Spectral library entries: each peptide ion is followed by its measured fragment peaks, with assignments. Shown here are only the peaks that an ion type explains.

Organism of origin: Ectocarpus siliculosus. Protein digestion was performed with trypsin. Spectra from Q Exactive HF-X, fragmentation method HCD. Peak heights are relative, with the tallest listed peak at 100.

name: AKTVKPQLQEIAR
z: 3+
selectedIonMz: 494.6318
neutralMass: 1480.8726
peak_mz: [175.120,183.113,200.140,477.772,488.284,488.628,541.820,616.342,641.879,729.433,954.538]
ab: [26,14,37,39,19,12,47,24,41,12,100]
label: ["y1","b2-NH3","b2","y8^2+","y4","precursor-H2O^3+","y9^2+","y5","y11^2+","y6","y8"]
Certainty: 99%

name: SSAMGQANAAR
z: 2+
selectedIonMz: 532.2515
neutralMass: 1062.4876
peak_mz: [84.045,101.071,104.053,131.082,147.076,157.061,159.077,175.070,175.089,175.119,203.085,228.098,246.109,317.191,409.700,431.235,502.273,630.332,670.327,687.354,818.395,889.429]
ab: [5,5,18,10,14,26,9,16,18,26,9,75,45,5,7,14,32,17,10,100,35,14]
label: ["Imm-Q-NH3","Imm-Q","Imm-M","internal SA-CO","a2","b2-H2O","internal SA","b2","internal AM-CO","y1","internal AM","b3-H2O","b3","y3","y8^2+","y4","y5","y6","y7-NH3","y7","y8","y9"]
Certainty: 99%